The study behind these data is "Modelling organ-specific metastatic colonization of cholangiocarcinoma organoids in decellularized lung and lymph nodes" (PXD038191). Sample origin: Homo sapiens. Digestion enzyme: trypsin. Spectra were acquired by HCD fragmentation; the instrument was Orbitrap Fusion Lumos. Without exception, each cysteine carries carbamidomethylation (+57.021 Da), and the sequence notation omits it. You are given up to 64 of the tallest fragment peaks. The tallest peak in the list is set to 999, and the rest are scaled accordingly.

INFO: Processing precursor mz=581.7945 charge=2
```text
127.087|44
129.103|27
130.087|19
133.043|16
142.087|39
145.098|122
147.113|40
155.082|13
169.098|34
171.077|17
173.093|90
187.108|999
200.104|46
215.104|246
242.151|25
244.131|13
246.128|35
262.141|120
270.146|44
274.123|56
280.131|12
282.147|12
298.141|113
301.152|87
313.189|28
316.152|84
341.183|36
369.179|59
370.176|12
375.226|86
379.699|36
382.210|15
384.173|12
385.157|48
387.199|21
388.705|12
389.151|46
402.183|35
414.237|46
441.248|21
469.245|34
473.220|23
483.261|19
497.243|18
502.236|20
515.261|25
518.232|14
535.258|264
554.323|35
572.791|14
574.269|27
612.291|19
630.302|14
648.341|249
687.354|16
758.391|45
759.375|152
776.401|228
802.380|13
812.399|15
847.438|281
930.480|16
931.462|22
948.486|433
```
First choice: N(deam)VTAQICIDK
Confidence: 98%
PTMs: deamidation on N1
Theoretical neutral mass: 1161.5700 Da
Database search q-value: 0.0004
Protein match: Collagen alpha-1(VI) chain (COL6A1, P12109)
Measured neutral mass: 1161.574 Da
Fragment annotation: a2 187.108, y8 948.486, y7 847.438, y4 535.258, y5 648.341, b2 215.104, y6 776.401, y6-NH3 759.375, int. TA-CO 145.098, y2 262.141, b3-H2O 298.141, int. TA 173.093, int. TAQ 301.152, y3 375.226, b3 316.152, b4-H2O 369.179, int. IC 274.123, int. TAQI 414.237, int. CID 389.151, int. AQ 200.104, y6-H2O 758.391, y1 147.113, y6-H2O++ 379.699, int. IC-CO 246.128, int. QIC 402.183, int. AQI 313.189, y1-H2O 129.103, int. QI 242.151, int. AQIC 473.220, y8-NH3 931.462, int. ICID 502.236, y1-NH3 130.087, b5-H2O 497.243, imm. C(cam) 133.043, y8-H2O 930.480, y4-NH3 518.232, p-H2O++ 572.791, y2-H2O 244.131, int. TA-H2O 155.082, y6++ 388.705